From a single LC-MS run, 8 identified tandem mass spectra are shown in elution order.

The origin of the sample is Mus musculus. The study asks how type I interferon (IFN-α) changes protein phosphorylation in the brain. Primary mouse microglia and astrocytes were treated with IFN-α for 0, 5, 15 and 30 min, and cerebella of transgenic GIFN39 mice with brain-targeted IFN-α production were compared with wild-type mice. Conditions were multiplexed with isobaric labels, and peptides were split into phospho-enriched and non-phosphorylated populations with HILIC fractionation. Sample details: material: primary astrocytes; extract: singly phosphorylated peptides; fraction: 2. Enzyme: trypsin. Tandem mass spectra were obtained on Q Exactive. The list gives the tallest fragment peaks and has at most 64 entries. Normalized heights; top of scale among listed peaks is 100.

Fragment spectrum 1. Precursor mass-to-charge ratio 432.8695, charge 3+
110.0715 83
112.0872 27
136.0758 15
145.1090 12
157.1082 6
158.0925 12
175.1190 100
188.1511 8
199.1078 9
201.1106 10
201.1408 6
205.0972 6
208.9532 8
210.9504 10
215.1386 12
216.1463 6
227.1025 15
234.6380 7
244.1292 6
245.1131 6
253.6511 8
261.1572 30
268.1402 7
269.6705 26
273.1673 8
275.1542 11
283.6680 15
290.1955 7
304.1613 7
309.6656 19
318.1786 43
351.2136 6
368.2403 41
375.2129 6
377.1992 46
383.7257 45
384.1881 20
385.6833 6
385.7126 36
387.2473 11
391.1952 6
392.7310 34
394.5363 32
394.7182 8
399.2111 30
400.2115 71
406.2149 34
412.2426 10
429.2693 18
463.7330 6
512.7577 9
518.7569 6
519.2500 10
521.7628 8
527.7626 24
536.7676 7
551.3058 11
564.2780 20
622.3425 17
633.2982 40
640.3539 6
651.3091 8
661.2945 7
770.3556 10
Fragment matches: 175.1190 = y1 | 304.1613 = y2 | 201.1106 = y3++ | 564.2780 = y4 | 273.1673 = b1 | 429.2693 = b2 | 215.1386 = b2++ | 283.6680 = b3++ | 157.1082 = y1-H2O | 158.0925 = y1-NH3 | 384.1881 = y3-NH3 | 633.2982 = y5-H3PO4 | 770.3556 = y6-H3PO4 | 385.6833 = y6-H3PO4++ | 463.7330 = y7-H3PO4++ | 412.2426 = b2-NH3 | 275.1542 = b3-NH3++ | 318.1786 = b4-H3PO4++ | 512.7577 = b7-H3PO4++ | 400.2115 = precursor-H3PO4+++ | 199.1078 = int PE-CO | 227.1025 = int PE | 110.0715 = imm H | 112.0872 = imm R-NH3 | 136.0758 = imm Y | 145.1090 = tag ion
Possible peptides:
1. (itraq4)-QRHS(ph)YPER: secure
Formula: C49[13C]3H82N18[15N]O18P

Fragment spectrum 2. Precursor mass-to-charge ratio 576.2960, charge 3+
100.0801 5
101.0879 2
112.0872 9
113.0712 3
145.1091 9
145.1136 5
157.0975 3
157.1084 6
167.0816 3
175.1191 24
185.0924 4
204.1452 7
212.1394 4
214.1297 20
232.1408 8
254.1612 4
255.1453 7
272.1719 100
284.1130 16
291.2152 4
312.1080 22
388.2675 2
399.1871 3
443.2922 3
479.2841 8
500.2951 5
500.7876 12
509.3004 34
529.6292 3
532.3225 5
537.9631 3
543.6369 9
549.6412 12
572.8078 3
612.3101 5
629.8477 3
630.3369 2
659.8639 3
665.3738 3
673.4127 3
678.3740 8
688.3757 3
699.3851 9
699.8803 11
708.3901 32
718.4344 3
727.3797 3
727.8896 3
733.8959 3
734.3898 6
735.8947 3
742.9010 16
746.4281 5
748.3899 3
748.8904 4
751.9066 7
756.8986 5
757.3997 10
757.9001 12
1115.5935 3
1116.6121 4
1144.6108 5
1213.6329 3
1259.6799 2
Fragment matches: 175.1191 = y1 | 272.1719 = y2 | 673.4127 = y4 | 509.3004 = y7++ | 659.8639 = y10++ | 708.3901 = y11++ | 312.1080 = b1 | 157.1084 = y1-H2O | 254.1612 = y2-H2O | 255.1453 = y2-NH3 | 500.2951 = y7-H2O++ | 500.7876 = y7-NH3++ | 1115.5935 = y8-NH3 | 699.3851 = y11-H2O++ | 699.8803 = y11-NH3++ | 612.3101 = b5-H3PO4 | 727.8896 = b11-H3PO4++ | 284.1130 = a1 | 543.6369 = precursor-H3PO4+++ | 157.0975 = int PS-CO | 167.0816 = int PS-H2O | 185.0924 = int PS | 399.1871 = int PSVD | 112.0872 = imm R-NH3 | 145.1091 = tag ion
Possible peptides:
1. (itraq4)-S(ph)PSVDSTRK(itraq4)EPR: secure
Formula: C63[13C]6H120N21[15N]2O26P

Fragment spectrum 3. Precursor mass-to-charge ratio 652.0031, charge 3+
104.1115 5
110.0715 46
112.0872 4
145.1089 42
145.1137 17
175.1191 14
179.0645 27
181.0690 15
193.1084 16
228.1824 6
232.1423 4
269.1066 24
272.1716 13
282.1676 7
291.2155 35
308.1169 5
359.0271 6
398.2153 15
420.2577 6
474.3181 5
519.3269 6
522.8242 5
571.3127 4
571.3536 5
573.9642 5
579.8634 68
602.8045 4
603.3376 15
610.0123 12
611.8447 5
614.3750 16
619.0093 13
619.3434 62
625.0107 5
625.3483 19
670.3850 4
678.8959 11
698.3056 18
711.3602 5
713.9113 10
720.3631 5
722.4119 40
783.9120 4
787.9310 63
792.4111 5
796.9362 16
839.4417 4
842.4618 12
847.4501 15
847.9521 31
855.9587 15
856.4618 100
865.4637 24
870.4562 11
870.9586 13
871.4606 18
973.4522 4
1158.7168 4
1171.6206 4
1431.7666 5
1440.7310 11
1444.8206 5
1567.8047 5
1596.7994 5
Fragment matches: 291.2155 = y1 | 420.2577 = y2 | 519.3269 = y3 | 474.3181 = y5++ | 1158.7168 = y7 | 579.8634 = y7++ | 282.1676 = b1 | 522.8242 = y6-NH3++ | 571.3536 = y7-NH3++ | 614.3750 = y8-H3PO4++ | 678.8959 = y9-H3PO4++ | 722.4119 = y10-H3PO4++ | 787.9310 = y11-H3PO4++ | 698.3056 = b5-H3PO4 | 619.3434 = precursor-H3PO4+++ | 110.0715 = imm H | 112.0872 = imm R-NH3 | 145.1089 = tag ion
Possible peptides:
1. (itraq4)-HMSES(ph)PNRK(itraq4)VEK(itraq4): secure
Formula: C71[13C]9H137N23[15N]3O26PS

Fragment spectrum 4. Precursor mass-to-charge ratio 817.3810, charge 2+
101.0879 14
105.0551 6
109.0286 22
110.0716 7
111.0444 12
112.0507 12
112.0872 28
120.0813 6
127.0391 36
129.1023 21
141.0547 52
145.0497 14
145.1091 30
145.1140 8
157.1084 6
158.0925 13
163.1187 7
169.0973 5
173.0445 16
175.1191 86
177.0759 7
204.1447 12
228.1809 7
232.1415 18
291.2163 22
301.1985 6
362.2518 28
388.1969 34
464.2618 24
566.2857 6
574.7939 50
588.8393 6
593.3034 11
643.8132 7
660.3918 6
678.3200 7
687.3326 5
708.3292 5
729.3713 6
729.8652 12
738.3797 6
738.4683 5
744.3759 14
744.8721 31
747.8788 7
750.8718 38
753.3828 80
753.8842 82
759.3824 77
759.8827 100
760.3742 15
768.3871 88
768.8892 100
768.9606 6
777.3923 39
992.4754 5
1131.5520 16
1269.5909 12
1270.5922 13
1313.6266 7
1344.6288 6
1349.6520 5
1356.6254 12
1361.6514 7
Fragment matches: 175.1191 = y1 | 464.2618 = y4 | 593.3034 = y5 | 574.7939 = y10++ | 232.1415 = b1 | 157.1084 = y1-H2O | 158.0925 = y1-NH3 | 1131.5520 = y10-NH3 | 566.2857 = y10-NH3++ | 388.1969 = b3-H3PO4 | 1361.6514 = b12-H3PO4 | 204.1447 = a1 | 768.3871 = precursor-H3PO4++ | 112.0872 = imm R-NH3 | 120.0813 = imm F | 145.1091 = tag ion | 768.8892 = precursor-H3PO4++ isotope
Possible peptides:
1. (itraq4)-SSS(ph)PSSQREFAAR: probable
Formula: C61[13C]3H105N21[15N]O26P

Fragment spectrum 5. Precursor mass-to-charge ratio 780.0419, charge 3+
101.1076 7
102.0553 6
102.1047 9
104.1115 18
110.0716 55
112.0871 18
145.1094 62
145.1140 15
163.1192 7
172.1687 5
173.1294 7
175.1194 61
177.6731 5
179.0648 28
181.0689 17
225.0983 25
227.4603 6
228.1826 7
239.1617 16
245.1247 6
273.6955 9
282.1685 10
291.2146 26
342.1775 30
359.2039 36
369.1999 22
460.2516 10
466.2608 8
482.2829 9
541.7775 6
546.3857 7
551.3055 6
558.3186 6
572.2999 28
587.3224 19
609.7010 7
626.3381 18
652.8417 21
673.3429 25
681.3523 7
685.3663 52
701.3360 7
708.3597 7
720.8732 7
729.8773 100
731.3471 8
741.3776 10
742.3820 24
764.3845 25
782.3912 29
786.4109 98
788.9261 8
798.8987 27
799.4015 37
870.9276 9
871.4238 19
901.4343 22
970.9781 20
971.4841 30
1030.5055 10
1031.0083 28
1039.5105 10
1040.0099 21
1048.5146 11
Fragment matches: 175.1194 = y1 | 359.2039 = y3 | 460.2516 = y4 | 685.3663 = y6 | 786.4109 = y7 | 901.4343 = y8 | 587.3224 = y9++ | 652.8417 = y10++ | 681.3523 = y11++ | 729.8773 = y12++ | 282.1685 = b1 | 369.1999 = b2 | 482.2829 = b3 | 626.3381 = b5 | 245.1247 = y2-NH3 | 342.1775 = y3-NH3 | 720.8732 = y12-H2O++ | 764.3845 = y13-H3PO4++ | 551.3055 = b4-H2O | 782.3912 = b7-H3PO4 | 558.3186 = int PGMK(itraq4) | 673.3429 = int PGMK(itraq4)D | 110.0716 = imm H | 112.0871 = imm R-NH3 | 145.1094 = tag ion
Possible peptides:
1. (itraq4)-HSLSGSS(ph)PGMK(itraq4)DTPQTPSR: probable
2. (itraq4)-HSLSGS(ph)SPGMK(itraq4)DTPQTPSR: outside chance
Positional isomers that this scan does not fully resolve.
Formula: C88[13C]6H157N28[15N]2O35PS

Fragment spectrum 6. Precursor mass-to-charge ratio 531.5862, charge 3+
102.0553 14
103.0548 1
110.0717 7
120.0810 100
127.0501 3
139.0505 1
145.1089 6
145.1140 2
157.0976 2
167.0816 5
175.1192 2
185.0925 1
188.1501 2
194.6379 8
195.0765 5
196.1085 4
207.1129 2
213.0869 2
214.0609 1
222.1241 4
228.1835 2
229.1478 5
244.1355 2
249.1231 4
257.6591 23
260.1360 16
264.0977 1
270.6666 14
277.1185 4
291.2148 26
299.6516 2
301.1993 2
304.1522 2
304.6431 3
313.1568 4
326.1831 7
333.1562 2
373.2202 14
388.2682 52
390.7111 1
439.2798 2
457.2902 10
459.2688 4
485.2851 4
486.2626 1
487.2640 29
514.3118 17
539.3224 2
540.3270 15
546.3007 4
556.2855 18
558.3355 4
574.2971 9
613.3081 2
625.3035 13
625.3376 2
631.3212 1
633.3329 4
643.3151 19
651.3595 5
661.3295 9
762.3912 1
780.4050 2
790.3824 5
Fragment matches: 291.2148 = y1 | 388.2682 = y2 | 194.6379 = y2++ | 260.1360 = b1 | 373.2202 = b2 | 487.2640 = b3 | 574.2971 = b4 | 661.3295 = b5 | 457.2902 = y3-H3PO4 | 229.1478 = y3-H3PO4++ | 558.3355 = y4-H3PO4 | 556.2855 = b4-H2O | 643.3151 = b5-H2O | 790.3824 = b6-H2O | 459.2688 = a3 | 546.3007 = a4 | 633.3329 = a5 | 249.1231 = int FE-CO | 277.1185 = int FE | 102.0553 = imm E | 120.0810 = imm F | 145.1089 = tag ion
Possible peptides:
1. (itraq4)-DLNSSFETS(ph)PK(itraq4): secure
Formula: C60[13C]6H106N15[15N]2O26P

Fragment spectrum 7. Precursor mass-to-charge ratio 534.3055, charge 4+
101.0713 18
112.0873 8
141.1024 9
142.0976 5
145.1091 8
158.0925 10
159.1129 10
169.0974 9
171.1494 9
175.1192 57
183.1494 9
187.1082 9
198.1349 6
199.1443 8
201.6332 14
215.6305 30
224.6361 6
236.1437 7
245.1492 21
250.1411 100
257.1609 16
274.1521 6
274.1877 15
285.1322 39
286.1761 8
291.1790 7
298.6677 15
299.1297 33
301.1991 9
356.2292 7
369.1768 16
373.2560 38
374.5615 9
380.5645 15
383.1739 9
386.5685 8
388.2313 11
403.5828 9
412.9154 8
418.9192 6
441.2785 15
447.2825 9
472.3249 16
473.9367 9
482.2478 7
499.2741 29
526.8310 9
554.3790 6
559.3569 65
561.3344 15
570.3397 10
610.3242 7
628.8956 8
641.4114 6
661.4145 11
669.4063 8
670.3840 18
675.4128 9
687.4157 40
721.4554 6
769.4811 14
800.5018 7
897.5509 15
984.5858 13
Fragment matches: 175.1192 = y1 | 274.1877 = y2 | 373.2560 = y3 | 472.3249 = y4 | 559.3569 = y5 | 687.4157 = y6 | 800.5018 = y7 | 897.5509 = y8 | 984.5858 = y9 | 628.8956 = y10++ | 769.4811 = y13++ | 274.1521 = b1 | 215.6305 = b2++ | 299.1297 = b3++ | 383.1739 = b5++ | 158.0925 = y1-NH3 | 257.1609 = y2-NH3 | 356.2292 = y3-NH3 | 669.4063 = y6-H2O | 670.3840 = y6-NH3 | 499.2741 = b3-H3PO4 | 250.1411 = b3-H3PO4++ | 298.6677 = b4-H3PO4++ | 526.8310 = b7-H3PO4++ | 570.3397 = b8-H3PO4++ | 610.3242 = b8-H2O++ | 675.4128 = b10-H3PO4++ | 141.1024 = int PA-CO | 159.1129 = int SV-CO | 169.0974 = int PA | 171.1494 = int VV-CO | 187.1082 = int SV | 199.1443 = int VV | 286.1761 = int SVV | 554.3790 = int PALK(itraq4) | 641.4114 = int PALK(itraq4)S | 101.0713 = imm Q | 112.0873 = imm R-NH3 | 145.1091 = tag ion
Possible peptides:
1. (itraq4)-ERS(ph)PALK(itraq4)SPLQSVVVR: secure
Formula: C85[13C]6H161N26[15N]2O28P

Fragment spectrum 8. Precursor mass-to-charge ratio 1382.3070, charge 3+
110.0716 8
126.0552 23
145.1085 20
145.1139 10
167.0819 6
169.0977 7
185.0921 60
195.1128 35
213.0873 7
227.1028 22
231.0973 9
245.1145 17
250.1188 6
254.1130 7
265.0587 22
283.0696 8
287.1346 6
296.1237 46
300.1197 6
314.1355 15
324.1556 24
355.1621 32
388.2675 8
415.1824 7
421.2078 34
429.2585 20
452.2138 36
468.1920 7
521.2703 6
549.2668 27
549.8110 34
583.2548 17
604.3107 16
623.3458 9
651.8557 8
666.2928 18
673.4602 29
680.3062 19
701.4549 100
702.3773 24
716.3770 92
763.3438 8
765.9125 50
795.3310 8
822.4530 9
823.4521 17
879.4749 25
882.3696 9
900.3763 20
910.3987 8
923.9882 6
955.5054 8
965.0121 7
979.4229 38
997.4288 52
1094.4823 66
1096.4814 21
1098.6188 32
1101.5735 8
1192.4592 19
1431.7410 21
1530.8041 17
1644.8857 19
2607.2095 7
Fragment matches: 283.0696 = y2 | 1192.4592 = y10 | 429.2585 = b4 | 701.4549 = b5 | 1098.6188 = b10 | 549.8110 = b10++ | 623.3458 = b11++ | 651.8557 = b12++ | 1431.7410 = b13 | 716.3770 = b13++ | 1530.8041 = b14 | 765.9125 = b14++ | 822.4530 = b15++ | 879.4749 = b16++ | 1101.5735 = b21++ | 185.0921 = y2-H3PO4 | 265.0587 = y2-H2O | 314.1355 = y3-H3PO4 | 415.1824 = y4-H3PO4 | 900.3763 = y8-H3PO4 | 997.4288 = y9-H3PO4 | 1094.4823 = y10-H3PO4 | 673.4602 = a5 | 169.0977 = int PA | 195.1128 = int PP | 213.0873 = int TE-H2O | 227.1028 = int EP | 231.0973 = int TE | 287.1346 = int TAN | 324.1556 = int EPP | 355.1621 = int PEQ | 421.2078 = int EPPP | 452.2138 = int PPEQ | 549.2668 = int PPPEQ | 583.2548 = int PPEQM | 680.3062 = int PPPEQM | 145.1085 = tag ion
Possible peptides:
1. (itraq4)-VGGAK(itraq4)PAGGDFGEVLNSTANATSTMTTEPPPEQMTES(ph)P: probable
Formula: C166[13C]6H275N44[15N]2O66PS2